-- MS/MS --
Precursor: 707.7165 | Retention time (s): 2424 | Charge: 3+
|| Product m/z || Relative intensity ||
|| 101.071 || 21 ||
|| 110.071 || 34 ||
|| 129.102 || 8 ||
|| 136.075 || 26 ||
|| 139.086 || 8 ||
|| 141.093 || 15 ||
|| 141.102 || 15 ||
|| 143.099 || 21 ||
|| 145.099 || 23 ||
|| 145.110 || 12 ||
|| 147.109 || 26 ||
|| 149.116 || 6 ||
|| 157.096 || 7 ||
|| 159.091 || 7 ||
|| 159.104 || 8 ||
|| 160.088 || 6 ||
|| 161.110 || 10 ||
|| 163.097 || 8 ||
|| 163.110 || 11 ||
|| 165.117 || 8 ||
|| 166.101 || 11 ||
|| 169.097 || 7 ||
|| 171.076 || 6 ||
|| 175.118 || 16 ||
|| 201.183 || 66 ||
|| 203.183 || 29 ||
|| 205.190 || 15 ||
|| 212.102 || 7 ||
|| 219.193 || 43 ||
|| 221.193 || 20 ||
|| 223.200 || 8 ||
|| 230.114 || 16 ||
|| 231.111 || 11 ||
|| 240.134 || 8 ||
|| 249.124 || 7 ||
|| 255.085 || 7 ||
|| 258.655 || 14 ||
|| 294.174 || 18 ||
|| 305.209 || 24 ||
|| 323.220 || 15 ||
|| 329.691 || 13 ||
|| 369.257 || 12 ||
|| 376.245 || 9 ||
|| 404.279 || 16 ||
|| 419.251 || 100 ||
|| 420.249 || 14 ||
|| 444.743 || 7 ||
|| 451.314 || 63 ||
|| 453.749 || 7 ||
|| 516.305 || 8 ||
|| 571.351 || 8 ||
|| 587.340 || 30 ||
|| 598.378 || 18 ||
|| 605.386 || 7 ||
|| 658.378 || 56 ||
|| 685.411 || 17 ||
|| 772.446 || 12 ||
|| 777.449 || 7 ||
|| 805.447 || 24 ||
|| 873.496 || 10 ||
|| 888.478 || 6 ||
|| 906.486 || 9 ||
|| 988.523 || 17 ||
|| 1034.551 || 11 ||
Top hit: [+304.2054]-NPAAFTQVDTSSFK[+304.2054] 99%
Mods: an iTRAQ 8-plex tag on the N-terminus and an iTRAQ 8-plex tag on K14
Mass error: -4.1 ppm
Bond coverage: 13 of 13
Precursor neutral mass: 2120.128 Da
Residues the ladder does not order: none
Fragment ions:
mz,ion
419.251,b1+
451.314,y1+
658.378,b4+
587.340,b3+
805.447,b5+
305.209,whole tag
101.071,Q immonium
598.378,y2+
988.523,y6+
685.411,y3+
772.446,y4+
1034.551,b7+
873.496,y5+
906.486,b6+
516.305,b2+
240.134,int(PAA)
777.449,a5+
888.478,b6-H2O+

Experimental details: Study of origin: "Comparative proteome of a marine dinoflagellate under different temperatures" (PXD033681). The sample is from Prorocentrum donghaiense. The sample: material: cells; medium: K medium in filtered seawater (30 psu); itraq mix: 19, 22, 25 and 28 °C, two biological replicates each. Enzymatic digestion was performed using trypsin. Measured on Q Exactive (HCD).